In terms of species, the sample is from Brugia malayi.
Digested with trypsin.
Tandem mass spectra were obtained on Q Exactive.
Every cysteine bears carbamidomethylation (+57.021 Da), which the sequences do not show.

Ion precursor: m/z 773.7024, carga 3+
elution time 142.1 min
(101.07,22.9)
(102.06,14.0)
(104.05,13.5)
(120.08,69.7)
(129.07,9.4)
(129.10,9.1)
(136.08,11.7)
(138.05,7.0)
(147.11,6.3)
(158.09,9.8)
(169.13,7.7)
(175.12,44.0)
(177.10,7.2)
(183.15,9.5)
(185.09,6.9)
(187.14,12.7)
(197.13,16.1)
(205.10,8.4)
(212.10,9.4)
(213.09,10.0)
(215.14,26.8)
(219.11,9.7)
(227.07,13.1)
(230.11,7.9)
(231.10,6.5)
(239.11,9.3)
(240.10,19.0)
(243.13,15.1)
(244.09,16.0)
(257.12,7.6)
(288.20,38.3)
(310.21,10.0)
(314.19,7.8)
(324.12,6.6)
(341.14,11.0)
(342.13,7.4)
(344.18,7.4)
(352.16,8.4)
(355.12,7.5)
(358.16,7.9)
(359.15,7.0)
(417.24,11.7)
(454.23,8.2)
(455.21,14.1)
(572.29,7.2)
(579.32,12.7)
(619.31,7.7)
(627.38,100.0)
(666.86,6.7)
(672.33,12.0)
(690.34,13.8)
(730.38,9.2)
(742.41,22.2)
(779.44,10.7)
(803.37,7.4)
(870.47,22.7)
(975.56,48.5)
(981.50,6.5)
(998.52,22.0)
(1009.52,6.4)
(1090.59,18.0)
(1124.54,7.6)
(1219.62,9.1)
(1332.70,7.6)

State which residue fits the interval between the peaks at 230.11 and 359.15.
The residue mass of glutamate (E) is 129.04, which matches the gap of 129.04.

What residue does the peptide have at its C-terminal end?
R (arginine).

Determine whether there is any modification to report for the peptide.
Modifications to report: none.

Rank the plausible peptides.
QTELFAMEDQQQQDPLELR
Reliability: 99%
Not ruled out: none

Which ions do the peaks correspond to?
175.12 → y1
288.20 → y2
417.24 → y3
627.38 → y5
314.19 → y5^2
742.41 → y6
870.47 → y7
998.52 → y8
230.11 → b2
359.15 → b3
619.31 → b5
690.34 → b6
158.09 → y1-NH3
981.50 → y8-NH3
212.10 → b2-H2O
213.09 → b2-NH3
341.14 → b3-H2O
342.13 → b3-NH3
454.23 → b4-H2O
455.21 → b4-NH3
672.33 → b6-H2O
803.37 → b7-H2O
101.07 → a1
215.14 → int EL-CO
219.11 → int FA
231.10 → int TE
243.13 → int EL
244.09 → int DQ
257.12 → int QQ
344.18 → int TEL
102.06 → E immonium
104.05 → M immonium
120.08 → F immonium

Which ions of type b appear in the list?
b2, b3, b5 and b6.